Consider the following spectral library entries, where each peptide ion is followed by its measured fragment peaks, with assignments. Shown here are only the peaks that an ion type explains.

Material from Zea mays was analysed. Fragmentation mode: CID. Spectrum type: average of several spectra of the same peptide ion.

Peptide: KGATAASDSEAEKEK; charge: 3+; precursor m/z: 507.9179
329.177,10 = int. AEK;
330.205,14 = a4;
340.199,15 = b4-18;
358.214,10 = b4;
386.193,15 = b9-18(2+);
386.233,10 = y3-18;
401.698,12 = y7-18(2+);
404.245,14 = y3;
411.229,20 = b5-18;
412.217,15 = b5-17;
429.241,17 = b5;
482.265,11 = b6-18;
500.270,44 = b6;
501.898,32 = precursor-18(3+);
533.285,51 = y4;
534.298,21 = y4 13C;
559.310,14 = a7;
570.273,10 = b7-17;
582.759,11 = y11(2+);
586.318,11 = y5-18;
587.302,43 = b7;
588.312,17 = b7 13C;
604.320,100 = y5;
684.317,42 = b8-18;
688.806,33 = y14-17(2+);
697.319,30 = y14(2+);
702.332,39 = b8;
716.341,16 = y6-17;
733.362,67 = y6;
771.346,11 = b9-18;
772.355,14 = b9-17;
820.391,77 = y7;
918.396,52 = b10;
935.417,32 = y8;
1022.481,17 = y9;
1093.491,29 = y10
Confidence: 99%